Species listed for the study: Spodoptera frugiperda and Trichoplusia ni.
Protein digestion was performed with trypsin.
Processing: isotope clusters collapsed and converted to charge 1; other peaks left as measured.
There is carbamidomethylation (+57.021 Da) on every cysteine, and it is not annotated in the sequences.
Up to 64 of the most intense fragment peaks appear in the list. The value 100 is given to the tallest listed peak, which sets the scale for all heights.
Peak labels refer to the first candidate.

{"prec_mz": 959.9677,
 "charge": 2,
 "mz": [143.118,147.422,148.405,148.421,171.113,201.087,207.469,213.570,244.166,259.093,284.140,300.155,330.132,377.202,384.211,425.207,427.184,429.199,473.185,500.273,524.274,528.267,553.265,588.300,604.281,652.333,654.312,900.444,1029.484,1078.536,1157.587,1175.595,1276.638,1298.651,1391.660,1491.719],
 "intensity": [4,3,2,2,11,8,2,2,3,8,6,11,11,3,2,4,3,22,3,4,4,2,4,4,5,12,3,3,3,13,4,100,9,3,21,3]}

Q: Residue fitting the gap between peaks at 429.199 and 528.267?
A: The gap equals 99.068 and corresponds to valine (V), which has a residue mass of 99.068.

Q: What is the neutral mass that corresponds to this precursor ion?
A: Evaluating 2 × (m/z − 1.00728) gives 1917.921 Da.

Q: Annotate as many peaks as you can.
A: {"a2": 143.118, "b2": 171.113, "internal AE": 201.087, "internal EE": 259.093, "b3": 300.155, "internal AEE": 330.132, "y3": 377.202, "b4": 429.199, "internal EEVD": 473.185, "a5": 500.273, "y4": 524.274, "b5": 528.267, "internal PPTEQ": 553.265, "y10^2+": 588.300, "internal PPTEQV": 652.333, "y9": 1078.536, "y10-H2O": 1157.587, "y10": 1175.595, "y11": 1276.638, "y12": 1391.660}

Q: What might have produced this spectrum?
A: VAEEVDTPPTEQVFTEK
Conf.: 99%
Other contenders: none

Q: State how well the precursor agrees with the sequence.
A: theoretical_mz=959.9677; error=0.0 ppm.

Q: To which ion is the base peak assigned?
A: You are looking at y10 at m/z 1175.595, which corresponds to the last 10 residues (PPTEQVFTEK), charge 1+.

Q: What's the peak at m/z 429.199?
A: The signal at m/z 429.199 is annotated b4: the first 4 residues (VAEE), charge 1+.